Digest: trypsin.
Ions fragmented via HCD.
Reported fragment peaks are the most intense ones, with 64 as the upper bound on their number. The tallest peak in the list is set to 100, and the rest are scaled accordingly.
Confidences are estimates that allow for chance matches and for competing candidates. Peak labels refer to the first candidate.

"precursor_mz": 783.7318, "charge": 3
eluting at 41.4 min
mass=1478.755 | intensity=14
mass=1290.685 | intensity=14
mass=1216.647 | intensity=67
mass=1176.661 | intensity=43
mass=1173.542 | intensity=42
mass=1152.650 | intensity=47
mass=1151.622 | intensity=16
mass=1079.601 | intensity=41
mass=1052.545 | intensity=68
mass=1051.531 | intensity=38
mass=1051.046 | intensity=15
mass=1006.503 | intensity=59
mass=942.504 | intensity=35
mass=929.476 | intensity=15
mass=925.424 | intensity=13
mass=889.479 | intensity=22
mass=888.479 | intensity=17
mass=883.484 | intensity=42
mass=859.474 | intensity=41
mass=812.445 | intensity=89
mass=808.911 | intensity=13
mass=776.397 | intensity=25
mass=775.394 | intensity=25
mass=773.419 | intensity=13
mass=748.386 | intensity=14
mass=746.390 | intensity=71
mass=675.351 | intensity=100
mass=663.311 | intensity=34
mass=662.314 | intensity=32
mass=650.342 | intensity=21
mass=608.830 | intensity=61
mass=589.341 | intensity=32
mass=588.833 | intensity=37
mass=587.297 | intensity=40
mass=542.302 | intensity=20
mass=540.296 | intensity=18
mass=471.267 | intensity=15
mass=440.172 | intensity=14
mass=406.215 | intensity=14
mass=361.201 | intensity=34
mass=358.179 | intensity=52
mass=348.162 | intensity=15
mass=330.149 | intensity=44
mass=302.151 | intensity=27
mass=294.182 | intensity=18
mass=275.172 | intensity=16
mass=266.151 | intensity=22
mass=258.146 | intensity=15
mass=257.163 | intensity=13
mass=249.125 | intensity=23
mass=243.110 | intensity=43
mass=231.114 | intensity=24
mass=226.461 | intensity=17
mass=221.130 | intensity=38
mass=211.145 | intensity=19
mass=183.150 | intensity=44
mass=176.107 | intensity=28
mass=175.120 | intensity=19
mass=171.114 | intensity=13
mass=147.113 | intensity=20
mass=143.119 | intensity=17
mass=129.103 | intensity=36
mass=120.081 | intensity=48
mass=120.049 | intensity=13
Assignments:
imm. F: 120.08
y1: 175.12
a2: 221.13
b2-H2O: 231.11
b2: 249.13
PPV internal: 294.18
b3-H2O: 302.15
y2: 361.20
HGMN internal: 440.17
y4: 587.30
y10^2: 588.83
b16-H2O^2: 808.91
y6: 812.45
y7: 883.48
y16^2: 929.48
y19^2: 1051.05
y9: 1079.60
b11: 1173.54
y10: 1176.66
y13: 1478.76
Match: FTAATLEHGMNPPVAPKPEWR (very high, 99%)
Modified residues: none | Elemental formula: C107H161N29O29S | Calculated mass: 2348.1736 Da | Mass error: -0.0 ppm | Matched intensity: 32% | Residues the ladder does not order: F1-T2, A3-T5, L6-H8, G9-N11, P13-V14, P16-K17, P18-E19